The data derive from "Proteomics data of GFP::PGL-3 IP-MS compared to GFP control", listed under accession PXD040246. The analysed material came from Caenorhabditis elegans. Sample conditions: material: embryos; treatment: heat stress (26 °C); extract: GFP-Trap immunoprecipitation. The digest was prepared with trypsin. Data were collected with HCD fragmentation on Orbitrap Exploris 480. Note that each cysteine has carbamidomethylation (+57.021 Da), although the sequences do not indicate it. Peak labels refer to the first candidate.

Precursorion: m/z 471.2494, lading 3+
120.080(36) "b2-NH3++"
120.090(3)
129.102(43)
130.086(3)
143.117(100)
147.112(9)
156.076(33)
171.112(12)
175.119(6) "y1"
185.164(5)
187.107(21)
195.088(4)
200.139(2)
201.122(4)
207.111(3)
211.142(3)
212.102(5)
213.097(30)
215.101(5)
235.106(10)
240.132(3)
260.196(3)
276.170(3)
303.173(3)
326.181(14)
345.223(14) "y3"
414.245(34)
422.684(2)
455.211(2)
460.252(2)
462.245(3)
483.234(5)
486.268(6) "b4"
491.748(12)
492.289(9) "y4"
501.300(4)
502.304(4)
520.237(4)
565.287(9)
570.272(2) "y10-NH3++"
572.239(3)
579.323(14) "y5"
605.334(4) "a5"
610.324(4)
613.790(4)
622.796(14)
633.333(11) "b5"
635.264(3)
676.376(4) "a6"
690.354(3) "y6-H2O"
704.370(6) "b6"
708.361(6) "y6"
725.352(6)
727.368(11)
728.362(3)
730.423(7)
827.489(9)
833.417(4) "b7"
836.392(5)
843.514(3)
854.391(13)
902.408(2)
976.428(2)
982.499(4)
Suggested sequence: VRETFAESFGIR (prob. 99%)
Modified residues: none; Mass error: +0.6 ppm; Explained intensity: 20%; Source protein: Winged helix-turn-helix domain-containing protein (CELE_H14E04.2, H2L0A6); Residues: 507-518; Species: Caenorhabditis elegans; Observed mass: 1410.726 Da